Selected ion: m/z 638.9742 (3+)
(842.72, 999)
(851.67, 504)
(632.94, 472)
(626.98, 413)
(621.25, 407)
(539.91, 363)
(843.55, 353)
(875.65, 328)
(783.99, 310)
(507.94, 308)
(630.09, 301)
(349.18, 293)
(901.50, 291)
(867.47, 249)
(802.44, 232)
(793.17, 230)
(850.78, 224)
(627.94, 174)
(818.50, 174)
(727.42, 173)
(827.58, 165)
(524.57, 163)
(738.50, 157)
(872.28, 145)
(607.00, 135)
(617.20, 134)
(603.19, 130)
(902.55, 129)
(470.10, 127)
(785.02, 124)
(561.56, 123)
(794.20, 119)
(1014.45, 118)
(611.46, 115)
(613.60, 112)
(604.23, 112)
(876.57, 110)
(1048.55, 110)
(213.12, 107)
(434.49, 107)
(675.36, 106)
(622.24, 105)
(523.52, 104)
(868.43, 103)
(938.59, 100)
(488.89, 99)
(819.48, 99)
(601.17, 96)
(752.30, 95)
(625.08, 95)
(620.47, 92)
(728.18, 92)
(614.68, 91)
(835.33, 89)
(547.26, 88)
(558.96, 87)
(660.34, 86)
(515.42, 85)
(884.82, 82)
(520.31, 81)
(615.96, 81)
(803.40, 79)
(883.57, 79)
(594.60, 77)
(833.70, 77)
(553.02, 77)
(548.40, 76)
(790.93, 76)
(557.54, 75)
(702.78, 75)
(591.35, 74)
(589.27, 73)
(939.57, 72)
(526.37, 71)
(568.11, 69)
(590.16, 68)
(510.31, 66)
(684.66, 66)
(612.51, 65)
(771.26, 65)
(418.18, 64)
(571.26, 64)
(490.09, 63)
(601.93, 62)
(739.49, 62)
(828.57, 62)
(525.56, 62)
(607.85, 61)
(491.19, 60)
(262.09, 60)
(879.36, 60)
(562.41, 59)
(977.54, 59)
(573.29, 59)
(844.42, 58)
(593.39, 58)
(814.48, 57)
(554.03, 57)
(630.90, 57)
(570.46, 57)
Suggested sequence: TIIM[Dioxidation]PVDVFEM[Oxidation]ELSDK (strong)
Mods: dioxidation on M4 and oxidation on M11
Chemical formula: C83H135N17O30S2
Calculated mass: 1913.9002 Da
Precursor error: +0.3 ppm
Intensity explained: 26%
Bonds covered: 8 of 15
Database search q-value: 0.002
Source protein: Universal stress protein G (uspG, Q8XBT3)
Position in protein: 4-19
Measured neutral mass: 1913.901 Da
Order not fixed by the main ion series: T1-D7, D15-K16
Explained peaks:
262.09: y_2
349.18: y_3
507.94: y_8^2
573.29: y_5-18
591.35: y_5
632.94: prec-18^3
727.42: b_12^2
738.50: y_6
739.49: y_6+i
783.99: b_13^2
802.44: b_7
803.40: b_7+i
818.50: b_14-18^2
827.58: b_14^2
867.47: y_7
868.43: y_7+i
901.50: b_8
902.55: b_8+i
1014.45: y_8
1048.55: b_9

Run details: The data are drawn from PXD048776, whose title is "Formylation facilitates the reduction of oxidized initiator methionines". The material is from Escherichia coli. Conditions of this sample: method: C18 nanoLC, Orbitrap Fusion Lumos, positive mode, DDA CID. Proteins were digested with trypsin. Dissociation method: CID. The fragment scans are low resolution (about ±0.5 m/z).